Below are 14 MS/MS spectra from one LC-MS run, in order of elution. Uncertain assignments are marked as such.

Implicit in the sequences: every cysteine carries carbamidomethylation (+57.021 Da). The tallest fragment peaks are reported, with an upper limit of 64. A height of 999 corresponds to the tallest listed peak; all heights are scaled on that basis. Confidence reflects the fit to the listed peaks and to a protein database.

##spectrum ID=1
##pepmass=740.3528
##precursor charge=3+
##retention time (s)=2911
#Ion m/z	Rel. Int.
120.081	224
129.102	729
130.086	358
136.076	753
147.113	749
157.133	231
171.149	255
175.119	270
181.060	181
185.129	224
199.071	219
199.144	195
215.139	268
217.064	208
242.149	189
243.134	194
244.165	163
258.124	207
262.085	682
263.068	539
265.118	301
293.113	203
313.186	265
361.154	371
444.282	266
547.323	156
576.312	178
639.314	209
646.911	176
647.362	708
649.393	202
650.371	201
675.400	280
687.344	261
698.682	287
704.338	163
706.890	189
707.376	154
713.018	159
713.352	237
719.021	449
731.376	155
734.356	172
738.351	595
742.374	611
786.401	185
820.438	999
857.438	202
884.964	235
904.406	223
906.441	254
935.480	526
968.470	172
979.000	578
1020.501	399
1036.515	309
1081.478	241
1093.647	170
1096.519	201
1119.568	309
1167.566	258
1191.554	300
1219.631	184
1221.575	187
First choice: M(ox)DSTEPAYSEK(me3)RYDEIVK (unlikely)
Neutral mass: 2218.037 Da
Marked peaks: 147.113 [y1], 820.438 [y13++], 884.964 [y14++], 935.480 [y15++], 979.000 [y16++], 1036.515 [y17++], 263.068 [b2], 129.102 [y1-H2O], 130.086 [y1-NH3], 199.071 [b2-CH4SO], 719.021 [precursor-CH4SO+++], 734.356 [precursor-H2O+++], 136.076 [immonium Y]

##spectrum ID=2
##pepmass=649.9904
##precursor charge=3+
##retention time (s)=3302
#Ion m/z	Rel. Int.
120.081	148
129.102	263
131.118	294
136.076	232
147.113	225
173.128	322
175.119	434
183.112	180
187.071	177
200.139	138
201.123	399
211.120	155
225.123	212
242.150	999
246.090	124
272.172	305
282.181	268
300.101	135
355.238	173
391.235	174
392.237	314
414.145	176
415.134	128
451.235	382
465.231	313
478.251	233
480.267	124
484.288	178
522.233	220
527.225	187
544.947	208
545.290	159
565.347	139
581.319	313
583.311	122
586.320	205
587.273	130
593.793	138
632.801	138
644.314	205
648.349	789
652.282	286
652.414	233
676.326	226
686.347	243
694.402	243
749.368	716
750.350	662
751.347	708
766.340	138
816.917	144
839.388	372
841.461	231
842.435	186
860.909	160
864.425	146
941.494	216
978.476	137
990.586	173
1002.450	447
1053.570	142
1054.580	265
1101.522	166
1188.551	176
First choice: ARVEVERDNLAEDIM(diox)R (possible)
Neutral mass: 1946.949 Da
Marked peaks: 175.119 [y1], 451.235 [y3], 766.340 [y6], 632.801 [y10++], 860.909 [y14++], 478.251 [b8++], 749.368 [b13++], 211.120 [b2-NH3], 644.314 [precursor-NH3+++]

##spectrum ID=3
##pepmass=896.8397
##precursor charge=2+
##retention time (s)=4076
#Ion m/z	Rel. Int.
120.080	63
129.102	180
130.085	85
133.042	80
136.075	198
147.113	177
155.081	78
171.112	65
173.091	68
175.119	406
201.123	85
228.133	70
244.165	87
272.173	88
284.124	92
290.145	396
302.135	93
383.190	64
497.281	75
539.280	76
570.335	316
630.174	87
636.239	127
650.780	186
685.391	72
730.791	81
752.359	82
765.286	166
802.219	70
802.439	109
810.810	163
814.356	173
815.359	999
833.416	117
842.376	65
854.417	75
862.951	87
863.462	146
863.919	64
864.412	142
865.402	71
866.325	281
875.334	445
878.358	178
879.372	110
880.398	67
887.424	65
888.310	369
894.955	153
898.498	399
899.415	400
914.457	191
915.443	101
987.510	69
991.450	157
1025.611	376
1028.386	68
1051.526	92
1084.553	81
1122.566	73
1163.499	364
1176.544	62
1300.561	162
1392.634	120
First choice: (carb)-ECCHGDLLECADDR (likely)
Neutral mass: 1791.665 Da
Marked peaks: 175.119 [y1], 290.145 [y2], 636.239 [y5], 765.286 [y6], 878.358 [y7], 991.450 [y8], 1163.499 [y10], 1300.561 [y11], 650.780 [y11++], 730.791 [y12++], 810.810 [y13++], 630.174 [b4], 802.219 [b6], 1028.386 [b8], 888.310 [precursor-NH3++], 133.042 [immonium C(cam)]

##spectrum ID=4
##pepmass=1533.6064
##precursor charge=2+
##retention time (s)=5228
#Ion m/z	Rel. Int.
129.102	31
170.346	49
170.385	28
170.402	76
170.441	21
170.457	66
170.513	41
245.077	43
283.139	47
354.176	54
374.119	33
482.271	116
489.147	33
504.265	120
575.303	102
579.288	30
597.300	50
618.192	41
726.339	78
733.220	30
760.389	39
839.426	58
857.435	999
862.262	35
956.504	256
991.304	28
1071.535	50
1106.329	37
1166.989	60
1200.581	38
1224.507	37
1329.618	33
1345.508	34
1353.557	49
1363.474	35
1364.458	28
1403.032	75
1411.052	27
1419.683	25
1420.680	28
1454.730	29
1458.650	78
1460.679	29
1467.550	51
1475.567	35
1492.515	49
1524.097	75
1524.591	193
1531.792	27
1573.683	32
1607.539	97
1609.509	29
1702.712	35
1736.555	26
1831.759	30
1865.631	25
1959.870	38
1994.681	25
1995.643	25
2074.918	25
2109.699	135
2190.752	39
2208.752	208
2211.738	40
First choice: DEDEEDEEDKEEDEEEDVPGQAKDEL selected as M+1 (confident)
Intensity explained: 85% | Bonds covered: 24 of 25 | Neutral mass: 3065.198 Da (M+1 peak) | Order taken from the database: G20-Q21
Marked peaks: 504.265 [y4], 575.303 [y5], 760.389 [y7], 857.435 [y8], 956.504 [y9], 1071.535 [y10], 1200.581 [y11], 1329.618 [y12], 1458.650 [y13], 1573.683 [y14], 1702.712 [y15], 1831.759 [y16], 1959.870 [y17], 2074.918 [y18], 1166.989 [y20++], 1224.507 [y21++], 1353.557 [y23++], 1411.052 [y24++], 1475.567 [y25++], 245.077 [b2], 489.147 [b4], 618.192 [b5], 733.220 [b6], 862.262 [b7], 991.304 [b8], 1106.329 [b9], 1363.474 [b11], 1492.515 [b12], 1607.539 [b13], 1736.555 [b14], 1865.631 [b15], 1994.681 [b16], 2109.699 [b17], 2208.752 [b18], 1345.508 [b23++], 1403.032 [b24++], 1467.550 [b25++], 839.426 [y8-H2O], 2190.752 [b18-H2O], 1524.097 [precursor-H2O++], 1524.591 [precursor-NH3++], 283.139 [int PGQ], 354.176 [int PGQA], 374.119 [int EDE], 482.271 [int PGQAK], 597.300 [int PGQAKD]

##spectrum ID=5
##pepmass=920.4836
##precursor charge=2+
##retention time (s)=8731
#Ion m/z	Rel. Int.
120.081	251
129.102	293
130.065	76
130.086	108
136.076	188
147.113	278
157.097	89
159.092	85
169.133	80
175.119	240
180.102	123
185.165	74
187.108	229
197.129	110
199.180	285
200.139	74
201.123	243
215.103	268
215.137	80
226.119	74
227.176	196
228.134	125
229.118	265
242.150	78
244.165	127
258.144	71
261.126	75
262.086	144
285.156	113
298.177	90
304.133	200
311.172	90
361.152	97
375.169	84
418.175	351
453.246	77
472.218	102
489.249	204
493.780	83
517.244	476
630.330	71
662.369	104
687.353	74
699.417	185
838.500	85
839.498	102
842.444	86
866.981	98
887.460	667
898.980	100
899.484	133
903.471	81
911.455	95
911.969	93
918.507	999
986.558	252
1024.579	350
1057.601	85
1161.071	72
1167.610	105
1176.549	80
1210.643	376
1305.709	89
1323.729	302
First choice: (carb)-IM(ox)NVIGEPIDERGPIK (probable)
Intensity explained: 36% | Bonds covered: 9 of 15 | Neutral mass: 1838.953 Da | Order taken from the database: P8-D10, E11-I15
Marked peaks: 147.113 [y1], 699.417 [y6], 1024.579 [y9], 1210.643 [y11], 1323.729 [y12], 662.369 [y12++], 842.444 [y15++], 157.097 [b1], 304.133 [b2], 418.175 [b3], 517.244 [b4], 630.330 [b5], 687.353 [b6], 130.086 [y1-NH3], 1305.709 [y12-H2O], 453.246 [b4-CH4SO], 129.102 [a1], 489.249 [a4], 911.969 [precursor-NH3++], 361.152 [int M(ox)NV]

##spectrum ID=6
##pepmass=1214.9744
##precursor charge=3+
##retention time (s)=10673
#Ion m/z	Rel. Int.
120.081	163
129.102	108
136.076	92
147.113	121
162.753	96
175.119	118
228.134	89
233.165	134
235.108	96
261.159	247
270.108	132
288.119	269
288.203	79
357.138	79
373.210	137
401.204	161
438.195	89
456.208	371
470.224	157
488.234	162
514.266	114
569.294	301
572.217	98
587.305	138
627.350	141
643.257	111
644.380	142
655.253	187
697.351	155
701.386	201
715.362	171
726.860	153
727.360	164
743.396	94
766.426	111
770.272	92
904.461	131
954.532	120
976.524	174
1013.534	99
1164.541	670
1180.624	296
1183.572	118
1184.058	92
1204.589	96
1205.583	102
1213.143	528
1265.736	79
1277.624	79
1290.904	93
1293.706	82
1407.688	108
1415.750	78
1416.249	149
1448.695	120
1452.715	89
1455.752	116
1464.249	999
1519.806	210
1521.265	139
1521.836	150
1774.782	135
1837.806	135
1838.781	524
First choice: ATDLSVQPPSADLEVQAGQVDVKLPEGPVPEGASLK selected as M+1 (probable)
Intensity explained: 37% | Bonds covered: 12 of 35 | Neutral mass: 3641.901 Da (M+1 peak) | Order taken from the database: A1-D3, P9-K23, P25-E26, G27-V29, E31-L35
Marked peaks: 147.113 [y1], 701.386 [y7], 954.532 [y10], 1180.624 [y12], 1293.706 [y13], 1415.750 [y28++], 288.119 [b3], 401.204 [b4], 488.234 [b5], 587.305 [b6], 715.362 [b7], 1519.806 [b30++], 129.102 [y1-H2O], 1455.752 [y29-NH3++], 270.108 [b3-H2O], 470.224 [b5-H2O], 569.294 [b6-H2O], 697.351 [b7-H2O], 1164.541 [b12-H2O], 1277.624 [b13-H2O], 373.210 [a4], 228.134 [int VQ], 1416.249 [y28++ iso1]

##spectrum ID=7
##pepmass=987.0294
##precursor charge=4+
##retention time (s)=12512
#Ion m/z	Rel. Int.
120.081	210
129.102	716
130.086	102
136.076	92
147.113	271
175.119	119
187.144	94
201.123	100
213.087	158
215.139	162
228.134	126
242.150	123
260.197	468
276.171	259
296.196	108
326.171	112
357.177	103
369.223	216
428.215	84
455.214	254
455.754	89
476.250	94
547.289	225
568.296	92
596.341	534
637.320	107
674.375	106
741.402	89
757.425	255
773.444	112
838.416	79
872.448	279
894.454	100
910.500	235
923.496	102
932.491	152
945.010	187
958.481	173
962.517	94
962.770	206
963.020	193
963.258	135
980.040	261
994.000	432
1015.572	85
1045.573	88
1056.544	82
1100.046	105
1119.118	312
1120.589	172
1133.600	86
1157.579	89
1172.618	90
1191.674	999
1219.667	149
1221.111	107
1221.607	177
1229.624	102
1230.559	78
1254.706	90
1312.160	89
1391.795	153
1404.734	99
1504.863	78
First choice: FKAEAPLPS(ph)PKLEGELQAPDLELSLPAIHVEGLDIK (probable)
Intensity explained: 68% | Bonds covered: 16 of 35 | Neutral mass: 3944.088 Da | Order taken from the database: F1-K2, A3-E4, P6-L7, P8-L16, P19-D20, L21-E22, S24-L25, P26-I28, E31-D34
Marked peaks: 147.113 [y1], 260.197 [y2], 674.375 [y6], 773.444 [y7], 910.500 [y8], 455.754 [y8++], 1191.674 [y11], 596.341 [y11++], 1391.795 [y13], 1504.863 [y14], 980.040 [y18++], 1015.572 [y19++], 1133.600 [y31+++], 276.171 [b2], 476.250 [b4], 547.289 [b5], 757.425 [b7], 894.454 [b16++], 958.481 [b17++], 994.000 [b18++], 1100.046 [b20++], 1221.111 [b22++], 129.102 [y1-H2O], 130.086 [y1-NH3], 923.496 [b9-H3PO4], 945.010 [b18-H3PO4++], 1312.160 [b24-H2O++], 201.123 [int LS], 213.087 [int PD], 242.150 [int LQ], 326.171 [int PDL], 428.215 [int GELQ], 455.214 [int PDLE], 568.296 [int PDLEL], 120.081 [immonium F], 1221.607 [b22++ iso1]

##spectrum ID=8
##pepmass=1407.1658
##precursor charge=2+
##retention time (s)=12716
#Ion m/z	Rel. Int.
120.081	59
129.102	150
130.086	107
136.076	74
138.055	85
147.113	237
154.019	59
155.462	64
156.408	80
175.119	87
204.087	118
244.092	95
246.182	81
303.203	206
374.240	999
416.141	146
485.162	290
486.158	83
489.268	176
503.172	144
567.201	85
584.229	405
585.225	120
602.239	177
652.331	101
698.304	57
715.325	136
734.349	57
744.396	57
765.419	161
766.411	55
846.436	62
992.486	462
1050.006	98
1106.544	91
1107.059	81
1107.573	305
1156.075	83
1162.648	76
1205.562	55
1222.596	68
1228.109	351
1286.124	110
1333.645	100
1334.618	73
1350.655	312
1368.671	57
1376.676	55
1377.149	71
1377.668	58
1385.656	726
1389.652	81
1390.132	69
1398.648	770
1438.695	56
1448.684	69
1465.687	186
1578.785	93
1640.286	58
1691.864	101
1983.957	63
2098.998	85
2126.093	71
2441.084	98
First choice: (carb)-AEDGSVIDYELIDQDARDLYDAGVK (probable)
Intensity explained: 72% | Bonds covered: 20 of 24 | Neutral mass: 2812.317 Da | Order taken from the database: A1-E2, Y9-E10, A16-D18
Marked peaks: 147.113 [y1], 246.182 [y2], 303.203 [y3], 374.240 [y4], 489.268 [y5], 652.331 [y6], 765.419 [y7], 1107.573 [y10], 1222.596 [y11], 1350.655 [y12], 1465.687 [y13], 1578.785 [y14], 1691.864 [y15], 846.436 [y15++], 1983.957 [y17], 992.486 [y17++], 2098.998 [y18], 1050.006 [y18++], 1106.544 [y19++], 1156.075 [y20++], 1228.109 [y22++], 244.092 [b2], 416.141 [b4], 503.172 [b5], 602.239 [b6], 715.325 [b7], 129.102 [y1-H2O], 130.086 [y1-NH3], 1205.562 [y11-NH3], 1333.645 [y12-NH3], 1448.684 [y13-NH3], 485.162 [b5-H2O], 584.229 [b6-H2O], 1398.648 [precursor-NH3++], 136.076 [immonium Y]

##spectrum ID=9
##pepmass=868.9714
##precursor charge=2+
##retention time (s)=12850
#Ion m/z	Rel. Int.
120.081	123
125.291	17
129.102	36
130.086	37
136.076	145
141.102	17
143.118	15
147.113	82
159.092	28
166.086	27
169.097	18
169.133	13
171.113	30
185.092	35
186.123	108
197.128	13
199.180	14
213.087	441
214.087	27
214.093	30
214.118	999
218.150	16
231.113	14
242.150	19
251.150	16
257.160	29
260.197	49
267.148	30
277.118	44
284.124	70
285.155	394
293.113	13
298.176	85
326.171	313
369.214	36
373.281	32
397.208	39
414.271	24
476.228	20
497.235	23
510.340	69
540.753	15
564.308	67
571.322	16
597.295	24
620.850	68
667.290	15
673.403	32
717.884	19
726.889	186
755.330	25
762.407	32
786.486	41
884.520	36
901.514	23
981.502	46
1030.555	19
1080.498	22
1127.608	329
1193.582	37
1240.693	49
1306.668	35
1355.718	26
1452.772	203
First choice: (carb)-GLAPDLPEDLYHLIK (probable)
Intensity explained: 83% | Bonds covered: 13 of 14 | Neutral mass: 1735.928 Da | Order taken from the database: G1-L2
Marked peaks: 147.113 [y1], 260.197 [y2], 373.281 [y3], 510.340 [y4], 673.403 [y5], 786.486 [y6], 901.514 [y7], 1030.555 [y8], 1127.608 [y9], 564.308 [y9++], 1240.693 [y10], 620.850 [y10++], 1355.718 [y11], 1452.772 [y12], 726.889 [y12++], 762.407 [y13++], 214.118 [b2], 285.155 [b3], 497.235 [b5], 129.102 [y1-H2O], 130.086 [y1-NH3], 717.884 [y12-H2O++], 267.148 [b3-H2O], 186.123 [a2], 257.160 [a3], 141.102 [int AP-CO], 169.097 [int AP], 185.092 [int PD-CO], 213.087 [int PD], 251.150 [int HL], 284.124 [int APD], 326.171 [int PDL], 397.208 [int LAPD], 667.290 [int PDLPED], 755.330 [int PEDLYH], 136.076 [immonium Y]

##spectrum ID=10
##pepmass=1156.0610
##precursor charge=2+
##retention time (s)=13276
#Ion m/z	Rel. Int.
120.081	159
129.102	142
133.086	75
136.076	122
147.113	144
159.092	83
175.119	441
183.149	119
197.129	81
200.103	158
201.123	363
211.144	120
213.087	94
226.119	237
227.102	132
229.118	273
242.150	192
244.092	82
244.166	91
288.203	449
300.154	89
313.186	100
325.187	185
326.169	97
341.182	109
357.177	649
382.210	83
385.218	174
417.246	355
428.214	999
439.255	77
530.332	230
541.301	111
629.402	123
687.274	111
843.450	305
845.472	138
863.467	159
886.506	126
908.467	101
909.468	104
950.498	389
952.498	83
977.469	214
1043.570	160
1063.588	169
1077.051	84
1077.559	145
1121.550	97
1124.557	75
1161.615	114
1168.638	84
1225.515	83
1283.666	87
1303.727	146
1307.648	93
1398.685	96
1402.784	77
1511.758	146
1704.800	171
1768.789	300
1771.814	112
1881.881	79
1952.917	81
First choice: (carb)-DGPLNM(ox)ILDDGGDLTNLIHTK (unlikely)
Neutral mass: 2310.107 Da
Marked peaks: 147.113 [y1], 385.218 [y3], 1168.638 [y11], 1283.666 [y12], 1398.685 [y13], 1511.758 [y14], 1077.051 [y20++], 687.274 [b6], 129.102 [y1-H2O], 1077.559 [y20++ iso1]

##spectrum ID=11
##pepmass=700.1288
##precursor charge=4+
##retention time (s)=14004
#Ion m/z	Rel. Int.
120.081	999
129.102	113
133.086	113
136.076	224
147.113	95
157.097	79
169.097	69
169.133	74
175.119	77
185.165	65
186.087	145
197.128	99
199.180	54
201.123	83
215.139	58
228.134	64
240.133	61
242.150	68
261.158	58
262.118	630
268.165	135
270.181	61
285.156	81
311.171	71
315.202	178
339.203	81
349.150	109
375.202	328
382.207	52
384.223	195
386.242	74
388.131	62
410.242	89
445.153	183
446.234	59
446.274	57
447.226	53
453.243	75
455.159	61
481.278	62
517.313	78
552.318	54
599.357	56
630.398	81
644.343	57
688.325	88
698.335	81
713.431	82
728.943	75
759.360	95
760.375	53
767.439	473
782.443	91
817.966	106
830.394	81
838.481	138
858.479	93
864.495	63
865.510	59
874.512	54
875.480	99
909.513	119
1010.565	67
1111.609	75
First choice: AFLADPSAFVAAAPVAADTTAAPAAAAAPAK selected as M+1 (probable)
Intensity explained: 43% | Bonds covered: 8 of 30 | Neutral mass: 2796.486 Da (M+1 peak) | Order taken from the database: A1-D18, P23-A27, P29-A30
Marked peaks: 147.113 [y1], 315.202 [y3], 386.242 [y4], 767.439 [y9], 384.223 [y9++], 838.481 [y10], 909.513 [y11], 1010.565 [y12], 1111.609 [y13], 129.102 [y1-H2O], 201.123 [y2-NH3], 240.133 [int AAP], 242.150 [int VAA], 268.165 [int APV], 285.156 [int AAAA], 311.171 [int AAAP], 339.203 [int AAPV], 382.207 [int PAAAA], 447.226 [int FLAD], 453.243 [int PAAAAA], 120.081 [immonium F]

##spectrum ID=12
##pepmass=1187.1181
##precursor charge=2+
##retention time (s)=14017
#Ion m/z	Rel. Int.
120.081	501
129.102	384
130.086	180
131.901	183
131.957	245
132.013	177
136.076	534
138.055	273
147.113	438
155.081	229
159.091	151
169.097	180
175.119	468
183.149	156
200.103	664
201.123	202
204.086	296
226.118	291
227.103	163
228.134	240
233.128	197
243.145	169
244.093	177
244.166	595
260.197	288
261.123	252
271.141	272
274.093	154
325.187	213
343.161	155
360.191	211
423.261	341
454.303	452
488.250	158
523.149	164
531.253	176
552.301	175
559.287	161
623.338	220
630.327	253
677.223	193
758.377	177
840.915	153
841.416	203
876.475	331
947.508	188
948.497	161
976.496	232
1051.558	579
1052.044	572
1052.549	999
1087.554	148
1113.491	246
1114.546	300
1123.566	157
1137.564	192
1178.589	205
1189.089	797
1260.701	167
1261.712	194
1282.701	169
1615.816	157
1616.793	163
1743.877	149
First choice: AGAAPYVQAFDSLLAGPVAEYLK + a sodium ion in place of a proton (+21.982 Da) (site open) (probable)
Neutral mass: 2372.222 Da
Marked peaks: 147.113 [y1], 260.197 [y2], 423.261 [y3], 552.301 [y4], 623.338 [y5], 876.475 [y8], 947.508 [y9], 1260.701 [y12], 1615.816 [y15], 1743.877 [y16], 1052.044 [y19++], 1087.554 [y20++], 200.103 [b3], 271.141 [b4], 531.253 [b6], 630.327 [b7], 758.377 [b8], 976.496 [b10], 1113.491 [b11], 129.102 [y1-H2O], 130.086 [y1-NH3], 1114.546 [y21-NH3++], 243.145 [a4], 948.497 [a10], 1178.589 [precursor-NH3++], 226.118 [int AGP], 325.187 [int AGPV], 360.191 [int PYV], 488.250 [int PYVQ], 559.287 [int PYVQA], 120.081 [immonium F], 136.076 [immonium Y], 1052.549 [y19++ iso1], 1261.712 [y12 iso1]

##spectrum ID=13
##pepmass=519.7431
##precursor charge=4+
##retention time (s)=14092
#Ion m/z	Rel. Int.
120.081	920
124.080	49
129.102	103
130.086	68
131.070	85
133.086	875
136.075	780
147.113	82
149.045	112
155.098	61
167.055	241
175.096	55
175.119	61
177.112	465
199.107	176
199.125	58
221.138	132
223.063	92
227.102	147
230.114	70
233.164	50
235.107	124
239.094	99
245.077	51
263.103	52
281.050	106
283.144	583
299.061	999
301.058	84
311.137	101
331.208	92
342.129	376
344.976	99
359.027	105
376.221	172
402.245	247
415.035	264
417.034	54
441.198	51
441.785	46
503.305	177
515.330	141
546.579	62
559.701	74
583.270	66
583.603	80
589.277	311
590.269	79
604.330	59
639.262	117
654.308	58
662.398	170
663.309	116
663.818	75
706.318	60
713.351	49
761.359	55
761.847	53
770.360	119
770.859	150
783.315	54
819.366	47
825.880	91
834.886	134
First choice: FYPEDVAEELIQDITQK and a calcium ion in place of two protons (+37.947 Da), position not fixed by the fragments (possible)
Neutral mass: 2074.943 Da
Marked peaks: 147.113 [y1], 376.221 [y3], 604.330 [y5], 663.309 [y11++], 770.360 [y13++], 834.886 [y14++], 311.137 [b2], 129.102 [y1-H2O], 130.086 [y1-NH3], 654.308 [y11-H2O++], 761.359 [y13-H2O++], 761.847 [y13-NH3++], 825.880 [y14-H2O++], 283.144 [a2], 342.129 [int PED], 441.198 [int PEDV], 120.081 [immonium F], 136.075 [immonium Y], 770.859 [y13++ iso1]

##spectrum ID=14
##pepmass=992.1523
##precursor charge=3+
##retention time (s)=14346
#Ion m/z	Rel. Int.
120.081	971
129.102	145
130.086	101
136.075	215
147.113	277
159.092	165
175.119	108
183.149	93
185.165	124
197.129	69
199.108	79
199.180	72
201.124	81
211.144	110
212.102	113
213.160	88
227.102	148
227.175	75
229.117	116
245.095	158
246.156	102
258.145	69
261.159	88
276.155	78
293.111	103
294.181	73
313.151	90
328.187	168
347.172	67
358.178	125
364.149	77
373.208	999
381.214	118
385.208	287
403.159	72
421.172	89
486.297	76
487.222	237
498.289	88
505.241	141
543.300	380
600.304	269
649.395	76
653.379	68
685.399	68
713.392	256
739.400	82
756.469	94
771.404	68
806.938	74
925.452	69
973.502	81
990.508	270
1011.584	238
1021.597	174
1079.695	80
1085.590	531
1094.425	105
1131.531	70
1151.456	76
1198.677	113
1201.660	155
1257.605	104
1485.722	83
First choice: YEWSQEEAAGFTDFLLPM(ox)LELIPEK selected as M+2 (probable)
Intensity explained: 65% | Bonds covered: 8 of 24 | Neutral mass: 2973.435 Da (M+2 peak) | Order taken from the database: Y1-E2, W3-G10, F11-L15, P17-L21
Marked peaks: 147.113 [y1], 276.155 [y2], 373.208 [y3], 486.297 [y4], 1085.590 [y9], 543.300 [y9++], 1198.677 [y10], 293.111 [b2], 1151.456 [b10], 129.102 [y1-H2O], 130.086 [y1-NH3], 258.145 [y2-H2O], 1021.597 [y9-CH4SO], 183.149 [int LP-CO], 199.108 [int PE-CO], 199.180 [int LL-CO], 211.144 [int LP], 227.102 [int PE], 227.175 [int LL], 245.095 [int PM(ox)], 261.159 [int FL], 347.172 [int AAGF], 358.178 [int LPM(ox)], 364.149 [int FTD], 403.159 [int EWS], 421.172 [int GFTD], 487.222 [int PM(ox)LE], 600.304 [int PM(ox)LEL], 713.392 [int PM(ox)LELI], 120.081 [immonium F], 136.075 [immonium Y], 159.092 [immonium W]

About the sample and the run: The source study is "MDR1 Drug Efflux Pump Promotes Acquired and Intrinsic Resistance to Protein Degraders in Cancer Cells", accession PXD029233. Taxonomy: Homo sapiens. Recorded for this sample: strain: SUM159; material: cancer cells; resistance: MZ1-resistant; extract: total proteome. Peptides were produced with trypsin as the protease. The peptide ions were fragmented by HCD.